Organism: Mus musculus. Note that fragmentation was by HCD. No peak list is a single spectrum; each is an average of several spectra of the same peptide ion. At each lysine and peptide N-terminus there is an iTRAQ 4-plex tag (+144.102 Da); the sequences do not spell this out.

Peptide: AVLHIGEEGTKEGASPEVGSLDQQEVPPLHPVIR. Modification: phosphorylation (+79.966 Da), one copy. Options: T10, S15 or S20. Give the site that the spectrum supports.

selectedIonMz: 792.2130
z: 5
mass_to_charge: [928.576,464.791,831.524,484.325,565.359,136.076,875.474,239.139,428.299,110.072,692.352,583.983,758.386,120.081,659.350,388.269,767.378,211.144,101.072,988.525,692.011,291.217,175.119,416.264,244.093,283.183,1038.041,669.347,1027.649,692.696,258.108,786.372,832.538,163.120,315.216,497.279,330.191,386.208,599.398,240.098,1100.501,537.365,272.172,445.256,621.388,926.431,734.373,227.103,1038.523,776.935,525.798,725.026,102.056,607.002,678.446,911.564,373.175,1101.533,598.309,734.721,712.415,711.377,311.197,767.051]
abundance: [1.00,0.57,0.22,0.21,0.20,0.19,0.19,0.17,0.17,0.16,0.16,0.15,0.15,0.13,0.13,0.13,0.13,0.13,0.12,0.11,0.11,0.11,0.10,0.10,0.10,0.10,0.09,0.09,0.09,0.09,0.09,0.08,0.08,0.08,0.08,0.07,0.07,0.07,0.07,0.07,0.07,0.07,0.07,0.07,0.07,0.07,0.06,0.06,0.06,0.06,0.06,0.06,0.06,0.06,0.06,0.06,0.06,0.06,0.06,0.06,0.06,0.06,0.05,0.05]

The ion evidence from b(11) 2+ at 712.415 and b(12) 2+ at 776.935 matches a modified S15 and not a modification on T10. The site that agrees with b(17) 3+ at 692.011 and b(18) 3+ at 725.026 is S15 and not S20. The modification resides on S15; written in full, AVLHIGEEGTKEGAS[+79.9663]PEVGSLDQQEVPPLHPVIR.

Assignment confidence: 95%
Annotation:
m/z 101.07: immonium Q
m/z 102.06: immonium E
m/z 110.07: immonium H
m/z 175.12: y(1)
m/z 211.14: internal PL
m/z 227.10: internal PE
m/z 240.10: internal QE-H2O
m/z 244.09: internal DQ
m/z 258.11: internal QE
m/z 283.18: b(4) 2+
m/z 311.20: y(5) 2+
m/z 315.22: b(2)
m/z 373.18: internal EVGS
m/z 416.26: y(7) 2+
m/z 428.30: b(3)
m/z 445.26: internal PPLH
m/z 464.79: y(8) 2+
m/z 484.33: y(4)
m/z 497.28: b(8) 2+
m/z 537.37: a(4)
m/z 565.36: b(4)
m/z 621.39: y(5)
m/z 678.45: b(5)
m/z 692.01: b(17) 3+
m/z 692.35: b(17) 3+ isotope
m/z 692.70: b(17) 3+ 2nd isotope
m/z 712.42: b(11) 2+
m/z 725.03: b(18) 3+
m/z 776.94: b(12) 2+
m/z 831.52: y(7)
m/z 832.54: y(7) isotope
m/z 875.47: b(15)-H3PO4 2+
m/z 928.58: y(8)
m/z 988.53: b(17)-H3PO4 2+
m/z 1027.65: y(9)